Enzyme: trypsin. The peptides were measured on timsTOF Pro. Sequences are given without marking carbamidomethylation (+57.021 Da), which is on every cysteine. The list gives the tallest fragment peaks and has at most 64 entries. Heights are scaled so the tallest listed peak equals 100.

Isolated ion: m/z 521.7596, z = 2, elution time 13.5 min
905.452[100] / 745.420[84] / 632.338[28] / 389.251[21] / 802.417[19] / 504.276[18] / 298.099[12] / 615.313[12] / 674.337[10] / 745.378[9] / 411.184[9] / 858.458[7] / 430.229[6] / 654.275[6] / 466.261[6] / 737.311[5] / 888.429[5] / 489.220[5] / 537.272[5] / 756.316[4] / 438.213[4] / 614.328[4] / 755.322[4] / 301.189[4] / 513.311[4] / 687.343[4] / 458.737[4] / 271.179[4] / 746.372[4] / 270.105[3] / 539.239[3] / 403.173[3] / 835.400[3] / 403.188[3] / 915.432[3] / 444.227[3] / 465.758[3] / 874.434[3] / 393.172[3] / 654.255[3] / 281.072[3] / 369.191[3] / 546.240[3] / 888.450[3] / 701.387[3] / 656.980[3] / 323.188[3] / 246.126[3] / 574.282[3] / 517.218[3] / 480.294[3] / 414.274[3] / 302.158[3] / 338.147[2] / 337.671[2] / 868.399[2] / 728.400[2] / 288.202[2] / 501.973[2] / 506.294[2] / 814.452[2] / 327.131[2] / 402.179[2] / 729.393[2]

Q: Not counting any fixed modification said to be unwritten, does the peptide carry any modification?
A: Modifications to report: none.

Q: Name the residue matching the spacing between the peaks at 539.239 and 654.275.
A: Peak-to-peak difference 115.036; matches aspartate (D), residue mass 115.027.

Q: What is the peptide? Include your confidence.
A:
#1 HCLQDTLR - almost certain

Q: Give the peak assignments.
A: 905.452 is y7, 745.420 is y6, 632.338 is y5, 389.251 is y3, 504.276 is y4, 298.099 is b2, 615.313 is y5-NH3, 411.184 is b3, 654.275 is b5, 737.311 is b6-H2O, 888.429 is y7-NH3, 614.328 is y5-H2O, 755.322 is b6, 271.179 is y2-NH3, 270.105 is a2, 539.239 is b4, 444.227 is y7-H2O 2+, 393.172 is b3-H2O, 868.399 is b7, 728.400 is y6-NH3, 288.202 is y2, 402.179 is int. CLQ

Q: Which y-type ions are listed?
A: y2, y3, y4, y5, y6 and y7.

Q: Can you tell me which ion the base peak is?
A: The peak at m/z 905.452 belongs to y7, i.e. the last 7 residues (CLQDTLR), charge 1+.